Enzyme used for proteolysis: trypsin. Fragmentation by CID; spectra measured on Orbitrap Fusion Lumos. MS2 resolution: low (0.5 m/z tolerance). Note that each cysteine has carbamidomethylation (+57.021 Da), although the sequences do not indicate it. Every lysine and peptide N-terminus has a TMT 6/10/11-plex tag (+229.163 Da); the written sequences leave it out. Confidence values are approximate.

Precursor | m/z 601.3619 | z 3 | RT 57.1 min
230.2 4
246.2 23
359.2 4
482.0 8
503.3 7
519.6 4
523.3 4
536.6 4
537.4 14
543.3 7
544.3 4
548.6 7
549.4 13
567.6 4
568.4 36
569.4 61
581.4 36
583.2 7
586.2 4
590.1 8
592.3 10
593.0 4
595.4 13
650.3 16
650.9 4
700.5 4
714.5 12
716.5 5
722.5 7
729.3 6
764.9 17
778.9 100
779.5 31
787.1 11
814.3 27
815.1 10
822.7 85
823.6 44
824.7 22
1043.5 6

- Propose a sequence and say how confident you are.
  EKKPEQEAR (confident, 99%)

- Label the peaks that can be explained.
  246.2 = y2, 359.2 = b1, 482.0 = y8 3+, 503.3 = y4, 537.4 = b3 2+, 586.2 = b4 2+, 595.4 = parent-H2O 3+, 650.3 = b5 2+, 714.5 = b6 2+, 716.5 = b2, 722.5 = y8 2+, 729.3 = y6, 778.9 = b7 2+, 814.3 = b8 2+

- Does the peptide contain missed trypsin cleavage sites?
  Yes: after K2 (1 in all).

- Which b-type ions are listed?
  b1, b2, b3, b4, b5, b6, b7 and b8.

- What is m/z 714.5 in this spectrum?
  The peak at m/z 714.5 is b6 2+: the first 6 residues (EKKPEQ), charge 2+.